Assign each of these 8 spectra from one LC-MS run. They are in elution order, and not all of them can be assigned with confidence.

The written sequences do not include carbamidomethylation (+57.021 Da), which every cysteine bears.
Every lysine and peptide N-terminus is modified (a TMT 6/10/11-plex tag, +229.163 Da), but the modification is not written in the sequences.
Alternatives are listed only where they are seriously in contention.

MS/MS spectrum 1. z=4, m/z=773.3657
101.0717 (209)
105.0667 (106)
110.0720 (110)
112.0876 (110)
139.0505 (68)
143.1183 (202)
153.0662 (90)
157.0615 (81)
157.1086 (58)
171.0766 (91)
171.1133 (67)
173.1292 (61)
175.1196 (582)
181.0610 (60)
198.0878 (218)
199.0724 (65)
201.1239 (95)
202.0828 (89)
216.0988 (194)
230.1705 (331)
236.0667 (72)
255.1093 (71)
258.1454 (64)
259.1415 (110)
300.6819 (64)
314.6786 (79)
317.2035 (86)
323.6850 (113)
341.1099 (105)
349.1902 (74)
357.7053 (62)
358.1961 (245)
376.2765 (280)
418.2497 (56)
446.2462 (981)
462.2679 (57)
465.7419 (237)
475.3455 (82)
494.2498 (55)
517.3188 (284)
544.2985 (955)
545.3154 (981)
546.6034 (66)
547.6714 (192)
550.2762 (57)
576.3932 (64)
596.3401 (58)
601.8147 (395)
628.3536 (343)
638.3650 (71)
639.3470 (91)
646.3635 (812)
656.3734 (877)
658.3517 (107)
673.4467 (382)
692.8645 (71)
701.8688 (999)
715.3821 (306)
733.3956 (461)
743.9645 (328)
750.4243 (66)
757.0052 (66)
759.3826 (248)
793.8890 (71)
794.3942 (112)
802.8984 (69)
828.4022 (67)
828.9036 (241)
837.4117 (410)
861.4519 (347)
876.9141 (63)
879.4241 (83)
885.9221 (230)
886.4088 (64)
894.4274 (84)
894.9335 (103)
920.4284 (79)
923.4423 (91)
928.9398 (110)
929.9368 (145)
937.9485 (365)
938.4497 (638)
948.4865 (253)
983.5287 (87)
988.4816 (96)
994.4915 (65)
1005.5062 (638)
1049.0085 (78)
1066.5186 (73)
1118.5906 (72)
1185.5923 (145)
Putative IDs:
* SEVTSQSGLSNS(ph)SDSLDSSTRPPSVTR	possible, 55%
* SEVTSQSGLSNSS(ph)DSLDSSTRPPSVTR	possible, 40%
Annotated peaks for the leading candidate:
immonium Q 101.0717
immonium R-NH3 112.0876
internal GL-CO 143.1183
y1-H2O 157.1086
internal GL 171.1133
internal VT-CO 173.1292
y1 175.1196
internal SQ-H2O 198.0878
internal VT 201.1239
internal SN 202.0828
internal SQ 216.0988
cleaved tag 230.1705
internal SGL 258.1454
y2-NH3 259.1415
b1 317.2035
a2 418.2497
b2 446.2462
y4 462.2679
a3 517.3188
y10++ 544.2985
b3 545.3154
y11++ 601.8147
b4-H2O 628.3536
y6-H2O 638.3650
y6-NH3 639.3470
b4 646.3635
y6 656.3734
y12++ 658.3517
y13-H2O++ 692.8645
y13++ 701.8688
b5-H2O 715.3821
b5 733.3956
y14++ 759.3826
y15-H2O++ 793.8890
y15-NH3++ 794.3942
y15++ 802.8984
y16-H3PO4++ 837.4117
b6 861.4519
y17-H3PO4++ 894.4274
y17-H3PO4++ 13C 894.9335
y18-H3PO4++ 937.9485
y18-H3PO4++ 13C 938.4497
b7 948.4865
y9-NH3 983.5287
b8-NH3 988.4816
y19-H3PO4++ 994.4915
b8 1005.5062
y21-H3PO4++ 1066.5186
b9 1118.5906
y11-NH3 1185.5923

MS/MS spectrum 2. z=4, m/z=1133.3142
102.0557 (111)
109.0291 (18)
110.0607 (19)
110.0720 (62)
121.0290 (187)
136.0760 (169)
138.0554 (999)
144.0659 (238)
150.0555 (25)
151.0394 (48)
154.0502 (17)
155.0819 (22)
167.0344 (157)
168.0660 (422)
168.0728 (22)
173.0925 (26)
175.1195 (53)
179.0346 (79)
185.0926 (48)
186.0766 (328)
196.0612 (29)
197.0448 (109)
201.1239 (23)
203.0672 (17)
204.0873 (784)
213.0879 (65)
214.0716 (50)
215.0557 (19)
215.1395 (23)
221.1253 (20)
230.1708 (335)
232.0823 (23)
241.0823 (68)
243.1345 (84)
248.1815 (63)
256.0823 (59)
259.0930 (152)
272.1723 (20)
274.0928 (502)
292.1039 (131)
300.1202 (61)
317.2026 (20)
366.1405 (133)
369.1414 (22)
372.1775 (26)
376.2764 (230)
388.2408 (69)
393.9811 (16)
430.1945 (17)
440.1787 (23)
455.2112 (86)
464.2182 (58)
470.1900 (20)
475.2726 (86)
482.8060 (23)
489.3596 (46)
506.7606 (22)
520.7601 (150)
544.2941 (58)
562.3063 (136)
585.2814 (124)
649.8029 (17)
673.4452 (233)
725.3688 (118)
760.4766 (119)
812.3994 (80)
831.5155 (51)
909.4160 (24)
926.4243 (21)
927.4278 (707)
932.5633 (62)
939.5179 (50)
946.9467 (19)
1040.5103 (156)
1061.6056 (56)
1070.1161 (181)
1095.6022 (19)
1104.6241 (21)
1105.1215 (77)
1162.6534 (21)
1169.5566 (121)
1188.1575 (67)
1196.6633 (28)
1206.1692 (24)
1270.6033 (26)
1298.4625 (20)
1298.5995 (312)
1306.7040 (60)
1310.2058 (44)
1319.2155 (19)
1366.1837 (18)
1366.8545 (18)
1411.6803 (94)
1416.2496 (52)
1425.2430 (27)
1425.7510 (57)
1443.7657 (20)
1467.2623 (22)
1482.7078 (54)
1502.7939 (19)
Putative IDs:
* SASSYSDIEEIATPDSSAPSS(ph)PKLQHGSTETASPSIK	probable, 90%
Annotated peaks:
immonium E 102.0557
immonium H 110.0720
immonium Y 136.0760
cleaved tag 230.1708
internal PDS 300.1202
b1 317.2026
internal IEE 372.1775
y1 376.2764
b2 388.2408
b3 475.2726
y2 489.3596
b4-H2O 544.2941
b4 562.3063
y4 673.4452
b5 725.3688
y5 760.4766
b6 812.3994
y6 831.5155
b7-H2O 909.4160
b7 927.4278
y7 932.5633
b8 1040.5103
y8 1061.6056
y16++ 1070.1161
y17-H3PO4++ 1104.6241
y9 1162.6534
b9 1169.5566
y19-H3PO4++ 1196.6633
a10 1270.6033
b10 1298.5995
y11 1306.7040
y22-H3PO4++ 1319.2155
b11 1411.6803
y12-H2O 1425.7510
y12 1443.7657
b12 1482.7078

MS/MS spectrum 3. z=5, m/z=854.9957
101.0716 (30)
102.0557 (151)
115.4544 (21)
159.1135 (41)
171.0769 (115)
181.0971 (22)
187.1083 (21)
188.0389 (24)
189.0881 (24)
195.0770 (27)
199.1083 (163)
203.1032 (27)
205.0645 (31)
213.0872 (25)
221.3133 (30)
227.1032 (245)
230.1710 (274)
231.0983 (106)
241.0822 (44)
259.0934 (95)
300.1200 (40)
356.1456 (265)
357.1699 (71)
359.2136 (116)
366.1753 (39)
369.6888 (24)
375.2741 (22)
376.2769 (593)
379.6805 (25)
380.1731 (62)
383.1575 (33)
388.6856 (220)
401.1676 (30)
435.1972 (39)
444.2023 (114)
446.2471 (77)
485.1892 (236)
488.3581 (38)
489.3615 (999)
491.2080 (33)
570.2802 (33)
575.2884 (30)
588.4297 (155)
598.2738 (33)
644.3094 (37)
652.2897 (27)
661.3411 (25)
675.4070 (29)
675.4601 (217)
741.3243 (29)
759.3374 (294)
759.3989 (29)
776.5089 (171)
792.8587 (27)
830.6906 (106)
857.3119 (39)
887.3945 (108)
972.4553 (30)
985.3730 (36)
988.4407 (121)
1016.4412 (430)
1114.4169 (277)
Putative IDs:
* ESES(ph)DQEPEEEIGM(ox)TSEKNDETESTETSVLK	probable, 90%
Annotated peaks:
immonium Q 101.0716
immonium E 102.0557
internal SV-CO 159.1135
internal TS-H2O 171.0769
internal SV 187.1083
internal TS 189.0881
internal EP-CO 199.1083
internal ET-CO 203.1032
internal GM(ox) 205.0645
internal ET-H2O 213.0872
internal EP 227.1032
cleaved tag 230.1710
internal ET 231.0983
internal EE-H2O 241.0822
internal EE 259.0934
internal EPE 356.1456
b1 359.2136
y1 376.2769
b2 446.2471
internal EPEE 485.1892
y2 489.3615
b3 575.2884
y3 588.4297
internal PEEEI 598.2738
b4-H3PO4 644.3094
y4 675.4601
b5-H3PO4 759.3374
y5 776.5089
b5 857.3119
b6-H3PO4 887.3945
b6 985.3730
b7-H3PO4 1016.4412
b7 1114.4169

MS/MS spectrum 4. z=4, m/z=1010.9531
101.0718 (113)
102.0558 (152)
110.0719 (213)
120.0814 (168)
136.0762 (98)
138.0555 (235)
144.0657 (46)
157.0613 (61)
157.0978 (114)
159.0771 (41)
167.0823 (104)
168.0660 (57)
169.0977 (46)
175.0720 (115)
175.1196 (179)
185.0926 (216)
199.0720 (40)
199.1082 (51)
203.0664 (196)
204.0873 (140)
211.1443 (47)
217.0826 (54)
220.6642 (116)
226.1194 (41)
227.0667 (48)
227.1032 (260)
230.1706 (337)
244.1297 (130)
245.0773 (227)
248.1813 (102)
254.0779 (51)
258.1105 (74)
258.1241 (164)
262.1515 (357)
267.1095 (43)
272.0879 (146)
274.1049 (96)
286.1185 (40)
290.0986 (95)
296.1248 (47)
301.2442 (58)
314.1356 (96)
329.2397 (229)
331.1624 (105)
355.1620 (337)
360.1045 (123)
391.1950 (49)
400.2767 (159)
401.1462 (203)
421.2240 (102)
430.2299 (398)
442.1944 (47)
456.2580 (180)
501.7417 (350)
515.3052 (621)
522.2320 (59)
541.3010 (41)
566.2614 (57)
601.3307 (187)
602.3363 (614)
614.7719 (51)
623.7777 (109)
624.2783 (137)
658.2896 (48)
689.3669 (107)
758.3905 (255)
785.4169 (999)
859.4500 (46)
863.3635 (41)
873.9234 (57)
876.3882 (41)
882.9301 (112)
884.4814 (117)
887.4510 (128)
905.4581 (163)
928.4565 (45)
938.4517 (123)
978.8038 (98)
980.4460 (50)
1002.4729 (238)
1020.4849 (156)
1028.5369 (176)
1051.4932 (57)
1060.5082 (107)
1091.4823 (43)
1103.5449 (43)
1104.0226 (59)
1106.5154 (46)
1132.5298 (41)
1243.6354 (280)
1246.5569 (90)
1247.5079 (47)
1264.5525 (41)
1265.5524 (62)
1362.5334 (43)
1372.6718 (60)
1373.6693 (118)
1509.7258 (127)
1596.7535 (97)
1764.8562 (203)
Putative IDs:
* VADSSS(ph)FDEDSSDALSPEQPASHESQGSVPSPLESR	probable, 95%
Annotated peaks:
immonium Q 101.0718
immonium E 102.0558
immonium H 110.0719
immonium F 120.0814
internal SS-H2O 157.0613
internal SP-CO 157.0978
internal AS 159.0771
internal SP-H2O 167.0823
internal PA 169.0977
internal SS 175.0720
y1 175.1196
internal SP 185.0926
internal ES-H2O 199.0720
internal PE-CO 199.1082
internal DS 203.0664
internal PL 211.1443
internal ES 217.0826
internal QP 226.1194
internal DE-H2O 227.0667
internal PE 227.1032
cleaved tag 230.1706
y4-NH3++ 244.1297
internal DE 245.0773
internal EQ 258.1105
y2 262.1515
internal HE 267.1095
internal DSS-H2O 272.0879
internal ADS 274.1049
internal DSS 290.0986
internal SPE-H2O 296.1248
a1 301.2442
internal SPE 314.1356
b1 329.2397
internal PEQ 355.1620
internal DED 360.1045
y3 391.1950
b2 400.2767
internal SPEQ 442.1944
b3 515.3052
internal PASHE 522.2320
y5 601.3307
b4 602.3363
b5 689.3669
b6-H3PO4 758.3905
y7 785.4169
y17-H2O++ 873.9234
y17++ 882.9301
y8 884.4814
b7-H3PO4 905.4581
y18-NH3++ 938.4517
y19-H2O++ 1002.4729
b8-H3PO4 1020.4849
y10 1028.5369
y20-NH3++ 1051.4932
y12 1243.6354
b9 1247.5079
b10-H3PO4 1264.5525
b10-H3PO4 13C 1265.5524
b10 1362.5334
y13 1372.6718
y14 1509.7258
y15 1596.7535
y17 1764.8562

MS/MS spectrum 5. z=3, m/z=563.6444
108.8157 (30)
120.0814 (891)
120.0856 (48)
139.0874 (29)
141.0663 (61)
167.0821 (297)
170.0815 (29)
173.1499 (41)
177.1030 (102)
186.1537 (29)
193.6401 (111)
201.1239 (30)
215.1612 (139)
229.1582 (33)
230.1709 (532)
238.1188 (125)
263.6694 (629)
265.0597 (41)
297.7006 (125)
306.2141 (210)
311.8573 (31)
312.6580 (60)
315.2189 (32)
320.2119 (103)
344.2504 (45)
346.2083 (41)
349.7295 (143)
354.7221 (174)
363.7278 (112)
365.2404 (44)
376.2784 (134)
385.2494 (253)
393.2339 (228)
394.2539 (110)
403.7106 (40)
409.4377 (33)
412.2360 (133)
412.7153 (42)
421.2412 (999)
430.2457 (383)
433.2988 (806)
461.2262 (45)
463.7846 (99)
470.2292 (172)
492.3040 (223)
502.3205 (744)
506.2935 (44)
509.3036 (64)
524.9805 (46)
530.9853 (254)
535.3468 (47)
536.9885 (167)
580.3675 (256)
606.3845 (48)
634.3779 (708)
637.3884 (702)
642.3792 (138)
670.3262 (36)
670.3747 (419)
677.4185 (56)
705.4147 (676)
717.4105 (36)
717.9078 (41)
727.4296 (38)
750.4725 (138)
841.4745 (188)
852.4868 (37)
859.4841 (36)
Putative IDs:
* RAS(ph)LSDIGFGK	confident, 99%
Annotated peaks:
immonium F 120.0814
b1++ 193.6401
internal LS 201.1239
b2++ 229.1582
cleaved tag 230.1709
b3-H3PO4++ 263.6694
b3++ 312.6580
b4-H3PO4++ 320.2119
b5-H3PO4++ 363.7278
y1 376.2784
b5-H2O++ 403.7106
b5++ 412.7153
b6-H3PO4++ 421.2412
y2 433.2988
b6-H2O++ 461.2262
b6++ 470.2292
b8-H3PO4++ 506.2935
parent-H3PO4+++ 530.9853
y3 580.3675
y4 637.3884
y5 750.4725
b6-H3PO4 841.4745

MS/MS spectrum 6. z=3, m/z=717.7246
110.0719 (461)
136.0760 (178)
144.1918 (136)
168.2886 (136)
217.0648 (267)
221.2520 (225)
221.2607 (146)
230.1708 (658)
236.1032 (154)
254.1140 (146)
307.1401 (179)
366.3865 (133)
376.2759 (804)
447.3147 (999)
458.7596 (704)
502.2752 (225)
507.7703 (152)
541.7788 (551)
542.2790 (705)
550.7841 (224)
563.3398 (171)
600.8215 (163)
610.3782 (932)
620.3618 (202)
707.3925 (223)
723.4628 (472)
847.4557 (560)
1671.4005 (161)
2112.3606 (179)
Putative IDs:
* FSVGSAS(ph)PSSVLLYAK	probable, 95%
Annotated peaks:
immonium Y 136.0760
cleaved tag 230.1708
y1 376.2759
y2 447.3147
b3 563.3398
y3 610.3782
b4 620.3618
b5 707.3925
y4 723.4628
b7-H3PO4 847.4557

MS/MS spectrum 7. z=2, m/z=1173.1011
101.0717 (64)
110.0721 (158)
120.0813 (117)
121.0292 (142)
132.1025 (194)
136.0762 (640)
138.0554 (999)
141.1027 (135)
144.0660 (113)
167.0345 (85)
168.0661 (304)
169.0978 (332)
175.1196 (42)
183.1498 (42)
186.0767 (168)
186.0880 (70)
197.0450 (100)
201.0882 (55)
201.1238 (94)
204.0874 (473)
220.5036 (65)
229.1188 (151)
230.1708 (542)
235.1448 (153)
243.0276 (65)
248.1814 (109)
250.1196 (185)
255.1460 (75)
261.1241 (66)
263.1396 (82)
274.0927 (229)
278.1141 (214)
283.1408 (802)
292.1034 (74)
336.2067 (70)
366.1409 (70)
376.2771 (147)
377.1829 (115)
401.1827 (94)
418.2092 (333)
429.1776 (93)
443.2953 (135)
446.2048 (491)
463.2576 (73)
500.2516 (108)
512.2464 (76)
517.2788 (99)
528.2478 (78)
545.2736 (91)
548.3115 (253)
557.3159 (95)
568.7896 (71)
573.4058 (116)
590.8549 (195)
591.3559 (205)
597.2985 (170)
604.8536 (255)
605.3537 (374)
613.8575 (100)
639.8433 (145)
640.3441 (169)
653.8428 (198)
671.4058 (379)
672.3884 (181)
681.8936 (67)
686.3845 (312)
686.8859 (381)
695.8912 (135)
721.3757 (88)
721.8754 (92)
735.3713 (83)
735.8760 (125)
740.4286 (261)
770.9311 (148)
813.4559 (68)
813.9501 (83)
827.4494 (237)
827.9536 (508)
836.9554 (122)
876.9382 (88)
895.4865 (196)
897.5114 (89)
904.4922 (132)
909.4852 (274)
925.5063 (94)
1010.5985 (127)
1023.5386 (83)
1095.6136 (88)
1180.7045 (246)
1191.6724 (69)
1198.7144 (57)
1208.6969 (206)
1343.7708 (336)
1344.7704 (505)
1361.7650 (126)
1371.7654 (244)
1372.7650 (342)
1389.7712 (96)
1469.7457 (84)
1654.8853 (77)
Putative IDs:
* GRLDS(ph)GQLGLYPANYVEAI	confident, 99%
Annotated peaks:
immonium Q 101.0717
y1 132.1025
immonium Y 136.0762
cleaved tag 230.1708
internal PAN 283.1408
internal NYV 377.1829
b2 443.2953
internal YPAN 446.2048
internal PANYV 545.2736
b9-H3PO4++ 548.3115
b9++ 597.2985
b10-H3PO4++ 604.8536
b10-H3PO4++ 13C 605.3537
b10++ 653.8428
b4 671.4058
b11-H3PO4++ 686.3845
b11-H3PO4++ 13C 686.8859
b11++ 735.3713
b11++ 13C 735.8760
b5-H3PO4 740.4286
b14-H3PO4++ 827.4494
b7-H3PO4 925.5063
b9-H3PO4 1095.6136
b10-H3PO4 1208.6969
b11-H3PO4 1371.7654
b11-H3PO4 13C 1372.7650
b11 1469.7457

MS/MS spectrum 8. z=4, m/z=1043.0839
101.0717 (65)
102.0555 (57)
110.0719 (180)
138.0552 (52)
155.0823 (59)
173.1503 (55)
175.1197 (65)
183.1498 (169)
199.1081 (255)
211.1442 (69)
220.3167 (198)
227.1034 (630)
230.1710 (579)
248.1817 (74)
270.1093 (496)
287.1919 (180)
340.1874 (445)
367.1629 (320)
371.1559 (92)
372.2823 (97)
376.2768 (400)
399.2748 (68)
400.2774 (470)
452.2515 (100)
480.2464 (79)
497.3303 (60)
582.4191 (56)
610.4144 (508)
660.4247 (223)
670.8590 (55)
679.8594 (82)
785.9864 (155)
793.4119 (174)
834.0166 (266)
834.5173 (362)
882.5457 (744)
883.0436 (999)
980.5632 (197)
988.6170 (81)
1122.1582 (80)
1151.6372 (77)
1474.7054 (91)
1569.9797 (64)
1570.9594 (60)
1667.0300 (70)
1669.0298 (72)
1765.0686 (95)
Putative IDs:
* GIPLPTGDTS(ph)PEPELLPGDPLPPPKEVINGNIK	likely, 80%
* GIPLPTGDT(ph)SPEPELLPGDPLPPPKEVINGNIK	unlikely, 10%
Annotated peaks for the leading candidate:
immonium E 102.0555
cleaved tag 230.1710
internal PGD 270.1093
b1 287.1919
internal PEL 340.1874
internal PGDP 367.1629
internal PTGD 371.1559
a2 372.2823
y1 376.2768
b2 400.2774
internal PGDPL 480.2464
b3 497.3303
a4 582.4191
b4 610.4144
y4 660.4247
y11++ 834.0166
y11++ 13C 834.5173
y12++ 882.5457
y12++ 13C 883.0436
b8 980.5632
y17++ 1122.1582
b12 1474.7054
y10 1569.9797
y11 1667.0300

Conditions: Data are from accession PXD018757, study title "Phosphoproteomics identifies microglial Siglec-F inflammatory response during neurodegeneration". This sample is of Mus musculus origin. Experimental condition: method: TMT labelled, phosphopeptide enrichment, LC-MS/MS. enzyme=trypsin. The fragments were produced by HCD.